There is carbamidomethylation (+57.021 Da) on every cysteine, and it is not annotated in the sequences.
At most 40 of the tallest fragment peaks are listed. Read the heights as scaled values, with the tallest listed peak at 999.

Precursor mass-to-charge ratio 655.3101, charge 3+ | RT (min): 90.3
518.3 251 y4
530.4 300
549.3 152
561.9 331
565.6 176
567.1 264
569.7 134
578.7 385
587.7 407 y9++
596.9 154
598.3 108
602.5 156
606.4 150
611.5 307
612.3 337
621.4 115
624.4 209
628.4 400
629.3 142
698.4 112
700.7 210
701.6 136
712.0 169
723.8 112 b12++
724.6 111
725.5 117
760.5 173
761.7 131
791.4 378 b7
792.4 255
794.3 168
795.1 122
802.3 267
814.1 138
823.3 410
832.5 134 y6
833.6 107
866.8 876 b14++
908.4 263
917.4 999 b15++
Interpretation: DSRVAFDPDEWQRETL (good, 90%)
Elemental formula: C85H126N24O30; Matched intensity: 32%; Species: Schizosaccharomyces pombe; Observed mass: 1962.908 Da; Order not fixed by the main ion series: D1-D7, P8-E10, W11-Q12, R13-E14

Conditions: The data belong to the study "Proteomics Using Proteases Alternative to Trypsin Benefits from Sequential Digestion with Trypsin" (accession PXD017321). The sample is from Schizosaccharomyces pombe OY26. Experimental condition: strain: oy26; material: whole cell lysate; extract: in-gel digest with AspN. Protease for the digest: Asp-N. The instrument in this experiment was LTQ Orbitrap Elite; ions were fragmented by CID. MS2 resolution: low (0.5 m/z tolerance).